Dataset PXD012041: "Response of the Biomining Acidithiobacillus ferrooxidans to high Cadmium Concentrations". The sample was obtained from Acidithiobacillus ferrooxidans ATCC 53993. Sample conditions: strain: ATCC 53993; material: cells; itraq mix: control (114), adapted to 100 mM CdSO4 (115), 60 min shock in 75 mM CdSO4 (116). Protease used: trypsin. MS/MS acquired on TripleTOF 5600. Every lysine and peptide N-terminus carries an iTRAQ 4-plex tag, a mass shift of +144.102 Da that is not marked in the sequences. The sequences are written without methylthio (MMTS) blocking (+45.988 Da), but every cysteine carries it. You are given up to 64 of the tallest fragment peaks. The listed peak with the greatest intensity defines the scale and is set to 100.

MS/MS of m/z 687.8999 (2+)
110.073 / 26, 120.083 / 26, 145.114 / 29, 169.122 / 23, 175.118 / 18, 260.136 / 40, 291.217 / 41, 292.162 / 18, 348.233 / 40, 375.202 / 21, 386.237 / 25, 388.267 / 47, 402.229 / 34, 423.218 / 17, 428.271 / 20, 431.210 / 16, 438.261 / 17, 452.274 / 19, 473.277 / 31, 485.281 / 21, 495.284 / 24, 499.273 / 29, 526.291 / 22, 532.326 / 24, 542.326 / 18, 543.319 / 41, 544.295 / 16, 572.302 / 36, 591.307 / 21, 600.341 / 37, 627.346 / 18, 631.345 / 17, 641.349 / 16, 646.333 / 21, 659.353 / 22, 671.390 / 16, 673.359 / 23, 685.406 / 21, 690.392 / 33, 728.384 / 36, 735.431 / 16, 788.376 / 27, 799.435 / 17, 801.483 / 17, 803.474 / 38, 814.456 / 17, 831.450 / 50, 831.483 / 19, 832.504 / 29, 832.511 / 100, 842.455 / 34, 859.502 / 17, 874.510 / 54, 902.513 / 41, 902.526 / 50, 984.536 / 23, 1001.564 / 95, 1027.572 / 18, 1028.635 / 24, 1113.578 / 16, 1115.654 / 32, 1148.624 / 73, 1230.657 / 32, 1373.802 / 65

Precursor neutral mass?
1373.785 Da, the result of (m/z minus 1.00728) times 2.

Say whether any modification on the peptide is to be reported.
No reportable modification.

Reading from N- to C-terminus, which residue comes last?
R (arginine).

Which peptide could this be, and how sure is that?
1. DLQALFPALSR, almost certain

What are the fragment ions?
m/z 120.08: F immonium
m/z 175.12: y1
m/z 260.14: b1
m/z 473.28: a3
m/z 526.29: y5-17
m/z 543.32: y5
m/z 673.36: y6-17
m/z 685.41: b5
m/z 690.39: y6
m/z 803.47: y7
m/z 814.46: b6-18
m/z 874.51: y8
m/z 1115.65: y10

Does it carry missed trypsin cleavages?
Missed cleavages: none.